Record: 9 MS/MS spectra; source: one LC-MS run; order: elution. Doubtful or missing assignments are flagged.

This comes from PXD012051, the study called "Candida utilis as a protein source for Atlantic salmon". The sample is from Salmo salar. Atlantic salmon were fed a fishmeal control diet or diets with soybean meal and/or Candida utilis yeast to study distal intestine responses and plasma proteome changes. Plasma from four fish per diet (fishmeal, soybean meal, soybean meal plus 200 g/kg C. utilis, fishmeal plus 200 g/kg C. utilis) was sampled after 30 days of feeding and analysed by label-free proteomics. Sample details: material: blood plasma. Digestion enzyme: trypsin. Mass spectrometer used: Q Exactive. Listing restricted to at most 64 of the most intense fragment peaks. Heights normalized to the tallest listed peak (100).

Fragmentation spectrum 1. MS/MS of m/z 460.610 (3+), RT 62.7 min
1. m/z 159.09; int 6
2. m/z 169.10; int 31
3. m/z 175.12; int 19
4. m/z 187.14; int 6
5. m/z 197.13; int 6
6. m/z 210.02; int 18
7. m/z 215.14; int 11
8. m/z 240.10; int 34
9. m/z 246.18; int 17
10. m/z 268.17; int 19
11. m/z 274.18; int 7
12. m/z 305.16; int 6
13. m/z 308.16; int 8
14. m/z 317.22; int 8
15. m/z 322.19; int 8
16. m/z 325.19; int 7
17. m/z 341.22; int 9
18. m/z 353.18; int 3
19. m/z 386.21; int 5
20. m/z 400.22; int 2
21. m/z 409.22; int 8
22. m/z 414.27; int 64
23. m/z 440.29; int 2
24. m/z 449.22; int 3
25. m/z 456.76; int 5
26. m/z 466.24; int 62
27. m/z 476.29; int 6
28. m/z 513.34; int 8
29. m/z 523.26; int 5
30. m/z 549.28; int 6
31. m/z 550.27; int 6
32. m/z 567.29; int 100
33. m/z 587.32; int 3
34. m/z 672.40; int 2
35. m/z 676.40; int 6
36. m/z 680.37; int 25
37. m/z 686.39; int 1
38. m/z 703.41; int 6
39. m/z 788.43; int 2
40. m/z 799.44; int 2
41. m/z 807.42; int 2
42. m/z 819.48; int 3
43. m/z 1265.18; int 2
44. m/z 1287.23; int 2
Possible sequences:
* YKLAVQYVPAVK at M+1 [near certain, 99%]
Peak labels: y2 246.18; int VPA 268.17; y3 317.22; y4 414.27; b4 476.29; y5 513.34; y6 676.40; b6-NH3 686.39; b6 703.41

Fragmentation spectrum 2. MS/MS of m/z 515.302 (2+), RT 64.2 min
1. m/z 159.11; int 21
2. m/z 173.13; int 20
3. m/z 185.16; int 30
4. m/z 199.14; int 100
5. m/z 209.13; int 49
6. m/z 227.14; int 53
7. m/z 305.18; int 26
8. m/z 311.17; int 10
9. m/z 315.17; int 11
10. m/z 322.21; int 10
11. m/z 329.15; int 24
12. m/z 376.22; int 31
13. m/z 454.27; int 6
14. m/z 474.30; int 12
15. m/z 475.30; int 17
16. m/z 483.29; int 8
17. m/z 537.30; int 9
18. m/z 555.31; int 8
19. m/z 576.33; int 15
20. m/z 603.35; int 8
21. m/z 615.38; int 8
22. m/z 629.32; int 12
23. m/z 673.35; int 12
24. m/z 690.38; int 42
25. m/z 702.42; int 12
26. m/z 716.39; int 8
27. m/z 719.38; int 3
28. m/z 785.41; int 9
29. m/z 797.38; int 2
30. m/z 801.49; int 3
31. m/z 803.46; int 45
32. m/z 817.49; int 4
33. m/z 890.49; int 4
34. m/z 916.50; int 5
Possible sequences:
* (+26)-ISLNTVASAK [very likely, 90%]
Peak labels: a2 199.14; b2-H2O 209.13; b2 227.14; y3 305.18; int SLN 315.17; b3-H2O 322.21; y4 376.22; b4 454.27; b5-H2O 537.30; b5 555.31; y6 576.33; y7-NH3 673.35; y7 690.38; y8 803.46; y9 890.49

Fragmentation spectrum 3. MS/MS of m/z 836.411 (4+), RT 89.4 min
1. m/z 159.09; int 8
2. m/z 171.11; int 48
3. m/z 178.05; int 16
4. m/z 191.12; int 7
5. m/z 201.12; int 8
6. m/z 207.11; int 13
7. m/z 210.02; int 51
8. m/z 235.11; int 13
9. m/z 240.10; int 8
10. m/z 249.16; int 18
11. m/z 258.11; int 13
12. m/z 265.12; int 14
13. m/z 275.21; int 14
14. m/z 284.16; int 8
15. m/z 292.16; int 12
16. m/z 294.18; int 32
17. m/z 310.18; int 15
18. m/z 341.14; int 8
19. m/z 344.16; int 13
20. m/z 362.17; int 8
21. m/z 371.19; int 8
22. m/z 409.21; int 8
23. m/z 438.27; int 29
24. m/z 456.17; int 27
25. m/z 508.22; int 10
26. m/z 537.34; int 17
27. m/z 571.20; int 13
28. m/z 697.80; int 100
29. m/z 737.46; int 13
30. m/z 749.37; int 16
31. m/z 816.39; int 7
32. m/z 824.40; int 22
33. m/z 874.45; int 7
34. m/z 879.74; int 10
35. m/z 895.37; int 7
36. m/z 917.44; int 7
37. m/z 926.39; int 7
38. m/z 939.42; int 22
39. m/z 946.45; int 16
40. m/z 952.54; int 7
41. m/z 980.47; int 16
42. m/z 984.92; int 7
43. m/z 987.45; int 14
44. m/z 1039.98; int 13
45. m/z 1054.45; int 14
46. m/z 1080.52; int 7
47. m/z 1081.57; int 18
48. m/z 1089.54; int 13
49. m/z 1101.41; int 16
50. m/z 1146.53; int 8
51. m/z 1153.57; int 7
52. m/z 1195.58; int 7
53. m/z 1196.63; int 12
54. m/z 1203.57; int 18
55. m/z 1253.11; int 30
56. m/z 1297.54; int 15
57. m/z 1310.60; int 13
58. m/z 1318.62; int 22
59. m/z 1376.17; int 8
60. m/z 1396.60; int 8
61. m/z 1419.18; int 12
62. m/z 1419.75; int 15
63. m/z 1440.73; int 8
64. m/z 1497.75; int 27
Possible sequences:
* VAFSTSLMVNDEHYHLGPFDENTTVVYKK at M+1 [near certain, 99%]
Peak labels: b2 171.11; y2 275.21; y3 438.27; y4 537.34; y6 737.46; y13²⁺ 749.37; y15²⁺ 874.45; y8 952.54; y18-NH3²⁺ 1080.52; y9 1081.57; y10 1196.63; y20²⁺ 1203.57; y21²⁺ 1253.11; y22²⁺ 1318.62; y12 1440.73; y13 1497.75

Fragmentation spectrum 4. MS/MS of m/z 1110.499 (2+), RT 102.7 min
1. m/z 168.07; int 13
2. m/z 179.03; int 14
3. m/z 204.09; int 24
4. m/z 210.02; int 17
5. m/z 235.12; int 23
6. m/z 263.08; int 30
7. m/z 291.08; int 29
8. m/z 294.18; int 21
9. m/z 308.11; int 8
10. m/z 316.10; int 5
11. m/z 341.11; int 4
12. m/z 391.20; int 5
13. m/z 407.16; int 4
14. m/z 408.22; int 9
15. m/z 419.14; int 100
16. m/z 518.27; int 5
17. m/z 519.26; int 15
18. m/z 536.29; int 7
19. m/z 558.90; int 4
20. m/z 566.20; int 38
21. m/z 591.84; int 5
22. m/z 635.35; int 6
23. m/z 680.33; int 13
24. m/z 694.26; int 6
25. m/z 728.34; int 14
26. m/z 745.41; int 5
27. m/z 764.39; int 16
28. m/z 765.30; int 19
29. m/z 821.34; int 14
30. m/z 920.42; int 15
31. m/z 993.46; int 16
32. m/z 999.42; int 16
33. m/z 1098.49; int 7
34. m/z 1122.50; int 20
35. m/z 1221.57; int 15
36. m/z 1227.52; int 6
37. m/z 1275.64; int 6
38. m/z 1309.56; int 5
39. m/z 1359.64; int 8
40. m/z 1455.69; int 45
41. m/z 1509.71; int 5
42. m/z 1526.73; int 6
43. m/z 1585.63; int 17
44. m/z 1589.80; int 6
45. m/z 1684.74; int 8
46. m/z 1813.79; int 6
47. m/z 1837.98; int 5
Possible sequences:
* C(pyrocam)FQFQAPHVENDEVQNFK [likely, 75%]
* none of these [long shot, 25%]
Peak labels: int PH 235.12; a2 263.08; b2 291.08; y2 294.18; y3-NH3 391.20; y3 408.22; b3 419.14; y4-NH3 519.26; y4 536.29; b4 566.20; y5 635.35; b5 694.26; y12²⁺ 728.34; y6 764.39; b6 765.30; y8 993.46; b8 999.42; b9 1098.49; y9 1122.50; y10 1221.57; b10 1227.52; y12 1455.69; y13-NH3 1509.71; y13 1526.73; b13 1585.63

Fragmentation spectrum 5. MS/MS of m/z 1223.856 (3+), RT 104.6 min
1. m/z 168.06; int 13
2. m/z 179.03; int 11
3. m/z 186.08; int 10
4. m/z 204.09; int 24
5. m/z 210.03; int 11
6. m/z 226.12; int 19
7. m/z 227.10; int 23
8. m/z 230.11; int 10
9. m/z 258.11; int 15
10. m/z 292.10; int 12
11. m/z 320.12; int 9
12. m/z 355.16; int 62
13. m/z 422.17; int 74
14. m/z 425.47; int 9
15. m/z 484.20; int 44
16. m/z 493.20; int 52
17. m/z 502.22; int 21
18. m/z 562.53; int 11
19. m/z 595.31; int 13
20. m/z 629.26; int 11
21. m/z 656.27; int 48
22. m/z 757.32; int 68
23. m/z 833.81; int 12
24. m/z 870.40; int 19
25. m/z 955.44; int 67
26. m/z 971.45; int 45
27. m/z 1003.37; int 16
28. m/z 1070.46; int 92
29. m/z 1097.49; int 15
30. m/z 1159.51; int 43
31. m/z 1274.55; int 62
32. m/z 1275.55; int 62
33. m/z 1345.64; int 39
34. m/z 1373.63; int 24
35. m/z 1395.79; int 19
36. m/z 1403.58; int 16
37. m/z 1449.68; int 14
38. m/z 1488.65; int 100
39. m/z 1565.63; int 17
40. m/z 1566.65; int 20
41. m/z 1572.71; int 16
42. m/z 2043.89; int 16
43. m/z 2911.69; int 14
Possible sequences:
* GC(cam)QRPQLDN(deam)GFVDPEQEMYQDGMTLTYAC(cam)DK at M+2 [very likely, 90%]
Peak labels: int PQ 226.12; int PE 227.10; int EQ-CO 230.11; int EQ 258.11; y5-NH3²⁺ 320.12; b6-H2O²⁺ 355.16; y3 422.17; b4-H2O 484.20; y4 493.20; b4 502.22; y5 656.27; y6 757.32; y7 870.40; b8 955.44; y8 971.45; b9 1070.46; y10 1159.51; b11 1274.55; b11 13C 1275.55; a12 1345.64; b12 1373.63; b13 1488.65

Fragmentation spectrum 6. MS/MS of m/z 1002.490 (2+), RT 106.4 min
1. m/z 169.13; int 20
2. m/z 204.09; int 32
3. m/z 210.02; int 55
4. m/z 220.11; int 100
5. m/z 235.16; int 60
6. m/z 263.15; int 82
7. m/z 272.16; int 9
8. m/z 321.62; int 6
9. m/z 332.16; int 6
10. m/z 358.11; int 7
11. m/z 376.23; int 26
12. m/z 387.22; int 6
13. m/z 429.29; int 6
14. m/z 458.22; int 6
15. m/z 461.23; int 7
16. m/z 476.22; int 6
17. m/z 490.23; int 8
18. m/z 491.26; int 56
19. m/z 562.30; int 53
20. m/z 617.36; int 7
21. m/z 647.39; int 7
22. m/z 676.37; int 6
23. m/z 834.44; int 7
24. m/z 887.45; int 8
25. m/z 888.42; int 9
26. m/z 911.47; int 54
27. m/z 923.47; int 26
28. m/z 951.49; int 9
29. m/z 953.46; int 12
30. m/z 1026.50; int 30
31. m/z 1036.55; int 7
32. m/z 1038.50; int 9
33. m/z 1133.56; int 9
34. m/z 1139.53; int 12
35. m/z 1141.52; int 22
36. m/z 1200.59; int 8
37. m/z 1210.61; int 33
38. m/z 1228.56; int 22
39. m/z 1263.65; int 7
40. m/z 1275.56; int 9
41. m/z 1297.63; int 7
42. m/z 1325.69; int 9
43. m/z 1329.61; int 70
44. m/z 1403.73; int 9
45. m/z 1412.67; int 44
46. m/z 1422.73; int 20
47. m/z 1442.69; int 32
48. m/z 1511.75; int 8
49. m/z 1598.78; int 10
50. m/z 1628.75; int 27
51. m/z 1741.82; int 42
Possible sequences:
* (+26)-VHLDAITSDDAGNIYAFR [very likely, 85%]
* none of these [long shot, 15%]
Peak labels: a2 235.16; b2 263.15; b3 376.23; b4 491.26; b5 562.30; y8 911.47; y9 1026.50; y10 1141.52; y11 1228.56; y12 1329.61; y13 1442.69; y15 1628.75

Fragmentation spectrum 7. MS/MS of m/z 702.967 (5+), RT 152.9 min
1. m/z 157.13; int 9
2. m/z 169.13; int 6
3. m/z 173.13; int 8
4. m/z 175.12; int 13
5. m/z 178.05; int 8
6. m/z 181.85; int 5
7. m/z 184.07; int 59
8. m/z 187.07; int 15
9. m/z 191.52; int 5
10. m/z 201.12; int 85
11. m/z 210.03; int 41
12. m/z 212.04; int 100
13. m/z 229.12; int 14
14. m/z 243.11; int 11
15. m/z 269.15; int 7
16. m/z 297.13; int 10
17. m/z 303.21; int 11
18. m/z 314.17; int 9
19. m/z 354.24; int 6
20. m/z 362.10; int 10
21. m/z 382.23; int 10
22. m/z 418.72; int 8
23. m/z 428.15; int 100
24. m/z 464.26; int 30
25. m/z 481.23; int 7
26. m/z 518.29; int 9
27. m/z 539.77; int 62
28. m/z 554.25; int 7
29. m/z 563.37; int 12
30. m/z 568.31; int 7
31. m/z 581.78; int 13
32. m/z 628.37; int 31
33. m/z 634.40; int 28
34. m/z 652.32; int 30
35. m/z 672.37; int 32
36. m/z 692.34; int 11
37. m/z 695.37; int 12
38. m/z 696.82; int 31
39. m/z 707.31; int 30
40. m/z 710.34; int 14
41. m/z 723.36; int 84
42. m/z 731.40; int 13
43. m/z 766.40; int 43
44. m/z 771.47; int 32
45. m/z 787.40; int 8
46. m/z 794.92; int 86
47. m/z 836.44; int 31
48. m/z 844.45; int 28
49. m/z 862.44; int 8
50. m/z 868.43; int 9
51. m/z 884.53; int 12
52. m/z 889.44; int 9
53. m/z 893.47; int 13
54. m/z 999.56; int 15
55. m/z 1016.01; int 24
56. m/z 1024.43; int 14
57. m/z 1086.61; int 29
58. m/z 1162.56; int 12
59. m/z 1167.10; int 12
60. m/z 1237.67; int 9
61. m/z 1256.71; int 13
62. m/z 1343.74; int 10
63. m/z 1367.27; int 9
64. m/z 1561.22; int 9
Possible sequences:
* HGGVIMGAIGNAVGLMDDLVGGMSGLSDLHAFKLR at M+2 [near certain, 98%]
Peak labels: int LS-CO 173.13; y1 175.12; int LS 201.12; int DL 229.12; int GNA 243.11; int MDD 362.10; b9²⁺ 418.72; b5 464.26; b12²⁺ 539.77; y4 563.37; y5 634.40; b7 652.32; y12²⁺ 672.37; a8 695.37; b8 723.36; y14²⁺ 766.40; y6 771.47; y15²⁺ 794.92; b9 836.44; y16²⁺ 844.45; y7 884.53; b10 893.47; y8 999.56; y19²⁺ 1016.01; y9 1086.61; y11 1256.71; y12 1343.74

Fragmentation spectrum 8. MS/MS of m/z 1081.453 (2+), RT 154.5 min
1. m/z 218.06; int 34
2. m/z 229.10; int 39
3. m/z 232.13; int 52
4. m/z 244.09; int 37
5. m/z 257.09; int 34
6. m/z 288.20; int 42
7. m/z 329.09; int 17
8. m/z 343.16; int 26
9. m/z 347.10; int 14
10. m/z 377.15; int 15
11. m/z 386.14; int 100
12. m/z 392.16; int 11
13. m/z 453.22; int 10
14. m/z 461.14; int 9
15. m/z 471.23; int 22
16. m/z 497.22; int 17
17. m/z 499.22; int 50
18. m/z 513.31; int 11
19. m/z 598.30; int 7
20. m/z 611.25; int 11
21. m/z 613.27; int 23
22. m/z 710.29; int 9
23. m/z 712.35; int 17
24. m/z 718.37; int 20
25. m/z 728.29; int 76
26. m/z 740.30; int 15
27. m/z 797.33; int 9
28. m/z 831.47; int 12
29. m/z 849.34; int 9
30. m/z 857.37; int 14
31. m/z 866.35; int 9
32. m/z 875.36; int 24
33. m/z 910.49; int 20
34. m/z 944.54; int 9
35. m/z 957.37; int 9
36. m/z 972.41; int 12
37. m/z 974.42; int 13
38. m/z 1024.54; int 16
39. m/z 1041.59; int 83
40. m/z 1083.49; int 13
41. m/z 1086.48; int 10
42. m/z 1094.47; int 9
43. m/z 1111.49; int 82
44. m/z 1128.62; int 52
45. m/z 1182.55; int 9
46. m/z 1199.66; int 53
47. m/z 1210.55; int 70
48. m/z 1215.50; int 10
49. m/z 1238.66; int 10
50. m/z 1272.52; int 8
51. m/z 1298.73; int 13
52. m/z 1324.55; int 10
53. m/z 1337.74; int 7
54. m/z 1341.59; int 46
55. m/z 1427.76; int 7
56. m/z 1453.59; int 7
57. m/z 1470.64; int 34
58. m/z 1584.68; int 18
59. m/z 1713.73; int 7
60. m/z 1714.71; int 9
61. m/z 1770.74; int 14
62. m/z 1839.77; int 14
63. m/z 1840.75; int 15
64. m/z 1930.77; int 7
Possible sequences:
* C(pyrocam)LEINDFVHVMENEGC(cam)VN [likely, 75%]
* none of these [long shot, 25%]
Peak labels: int GC(cam) 218.06; a2 229.10; y2 232.13; int EN 244.09; b2 257.09; int EGC(cam)-H2O 329.09; int IND 343.16; int EGC(cam) 347.10; int NDF 377.15; b3 386.14; y3 392.16; int NEGC(cam) 461.14; a4 471.23; int HVME 497.22; b4 499.22; b5 613.27; b6 728.29; b14²⁺ 857.37; b7 875.36; b16-NH3²⁺ 957.37; b8 974.42; a9 1083.49; b9-NH3 1094.47; b9 1111.49; a10 1182.55; b10 1210.55; b11 1341.59; b12 1470.64; b13 1584.68; b14 1713.73; b15 1770.74; b16 1930.77

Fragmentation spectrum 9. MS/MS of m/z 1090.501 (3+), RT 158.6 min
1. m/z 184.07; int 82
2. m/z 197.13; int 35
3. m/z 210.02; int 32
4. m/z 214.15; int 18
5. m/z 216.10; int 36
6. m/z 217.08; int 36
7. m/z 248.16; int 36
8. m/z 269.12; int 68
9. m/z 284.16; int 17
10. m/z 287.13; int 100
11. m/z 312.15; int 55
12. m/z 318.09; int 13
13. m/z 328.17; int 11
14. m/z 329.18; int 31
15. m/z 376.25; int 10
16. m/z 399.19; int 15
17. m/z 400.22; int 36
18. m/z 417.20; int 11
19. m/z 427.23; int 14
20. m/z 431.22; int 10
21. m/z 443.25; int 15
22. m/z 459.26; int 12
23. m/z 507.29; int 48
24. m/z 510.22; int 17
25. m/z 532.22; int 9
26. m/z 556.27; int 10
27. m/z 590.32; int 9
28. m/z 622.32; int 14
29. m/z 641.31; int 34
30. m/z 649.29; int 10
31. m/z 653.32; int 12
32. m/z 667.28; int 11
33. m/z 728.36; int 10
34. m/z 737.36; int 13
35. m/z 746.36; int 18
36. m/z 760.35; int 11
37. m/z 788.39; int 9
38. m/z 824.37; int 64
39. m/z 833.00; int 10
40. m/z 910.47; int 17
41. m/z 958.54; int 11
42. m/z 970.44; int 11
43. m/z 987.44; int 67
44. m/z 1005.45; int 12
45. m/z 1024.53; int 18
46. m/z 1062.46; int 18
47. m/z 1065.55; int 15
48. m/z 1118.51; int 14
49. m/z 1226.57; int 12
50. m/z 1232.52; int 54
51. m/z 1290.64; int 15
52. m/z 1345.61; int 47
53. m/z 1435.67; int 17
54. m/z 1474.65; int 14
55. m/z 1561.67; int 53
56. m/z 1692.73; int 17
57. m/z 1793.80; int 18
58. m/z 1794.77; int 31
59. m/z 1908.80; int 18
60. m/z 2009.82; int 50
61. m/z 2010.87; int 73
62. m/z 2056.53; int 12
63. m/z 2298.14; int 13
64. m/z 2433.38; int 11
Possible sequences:
* ASQLSSELDTLITDTMSELNMYSDDMKTK at M+2 [near certain, 99%]
Peak labels: int SQ 216.10; int SE 217.08; y2 248.16; b3-H2O 269.12; b3 287.13; int SDD 318.09; int SQL 329.18; y3 376.25; b4 400.22; int LSSE 417.20; int ITDT 431.22; int LDTL 443.25; y4 507.29; b6-H2O 556.27; y5 622.32; y6 737.36; y7 824.37; y8 987.44; y17²⁺ 1005.45; y19²⁺ 1118.51; y21²⁺ 1226.57; y10 1232.52; y11 1345.61; y12 1474.65; y13 1561.67; y14 1692.73; y15 1793.80; y16 1908.80; y17 2009.82